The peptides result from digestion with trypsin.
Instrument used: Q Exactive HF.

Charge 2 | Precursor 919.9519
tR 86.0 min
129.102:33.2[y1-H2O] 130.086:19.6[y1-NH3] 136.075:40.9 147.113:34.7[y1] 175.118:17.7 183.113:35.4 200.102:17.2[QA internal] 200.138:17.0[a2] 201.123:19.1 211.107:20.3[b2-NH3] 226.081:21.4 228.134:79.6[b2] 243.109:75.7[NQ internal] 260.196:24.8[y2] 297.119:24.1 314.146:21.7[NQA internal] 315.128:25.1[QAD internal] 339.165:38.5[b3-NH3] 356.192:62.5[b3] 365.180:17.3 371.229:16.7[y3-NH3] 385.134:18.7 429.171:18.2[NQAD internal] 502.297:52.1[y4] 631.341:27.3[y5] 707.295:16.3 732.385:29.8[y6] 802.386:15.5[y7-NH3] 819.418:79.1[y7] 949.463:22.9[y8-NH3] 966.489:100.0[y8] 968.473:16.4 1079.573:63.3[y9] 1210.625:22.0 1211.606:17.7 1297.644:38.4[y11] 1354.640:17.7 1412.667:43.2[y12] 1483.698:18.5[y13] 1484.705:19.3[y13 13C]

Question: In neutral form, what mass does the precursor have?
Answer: The calculation (m/z − 1.00728) × 2 returns 1837.889 Da.

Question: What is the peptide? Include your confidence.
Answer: {"LNQADSMIFSTENQLK": "confident"}

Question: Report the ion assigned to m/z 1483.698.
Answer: The annotation at m/z 1483.698 is y13, which stands for the last 13 residues (ADSMIFSTENQLK), charge 1+.

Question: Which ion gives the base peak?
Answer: Ion y8 is the peak at m/z 966.489: the last 8 residues (FSTENQLK), charge 1+.

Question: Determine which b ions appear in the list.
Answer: b2 and b3.